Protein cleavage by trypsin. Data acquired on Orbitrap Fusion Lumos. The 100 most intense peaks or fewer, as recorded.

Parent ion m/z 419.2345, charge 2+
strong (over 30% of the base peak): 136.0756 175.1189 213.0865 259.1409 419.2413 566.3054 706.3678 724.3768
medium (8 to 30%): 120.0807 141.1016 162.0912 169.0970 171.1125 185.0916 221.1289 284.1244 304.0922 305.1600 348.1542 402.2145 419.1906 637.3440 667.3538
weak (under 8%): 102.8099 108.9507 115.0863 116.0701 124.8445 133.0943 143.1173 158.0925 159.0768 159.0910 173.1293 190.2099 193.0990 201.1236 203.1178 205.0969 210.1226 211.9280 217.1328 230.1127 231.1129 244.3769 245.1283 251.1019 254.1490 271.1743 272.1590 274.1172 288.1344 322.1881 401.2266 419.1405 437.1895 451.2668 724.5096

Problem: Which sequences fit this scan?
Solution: LGTFPFR
Probability: 98%

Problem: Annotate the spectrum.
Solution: 175.12 (y(1) +R), 322.19 (y(2) +F), 566.31 (y(4) +FP), 667.35 (y(5) +T), 724.38 (y(6) +G), 171.11 (b(2) +LG), 272.16 (b(3) +T), 158.09 (y(1)-17), 305.16 (y(2)-17), 401.23 (y(3)-18), 402.21 (y(3)-17), 706.37 (y(6)-18), 254.15 (b(3)-18), 143.12 (a(2)), 159.08 (internal GT), 217.13 (internal FP-28), 245.13 (internal FP), 120.08 (imm. F)

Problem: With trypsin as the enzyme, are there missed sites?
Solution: None present.

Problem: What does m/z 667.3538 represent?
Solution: You are looking at y(5) at m/z 667.3538, which corresponds to the last 5 residues (TFPFR), charge 1+.

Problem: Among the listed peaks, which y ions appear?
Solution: y1, y2, y4, y5 and y6.

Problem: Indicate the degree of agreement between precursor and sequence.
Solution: From the calculated m/z, 419.2345, an error of 0.0 ppm follows.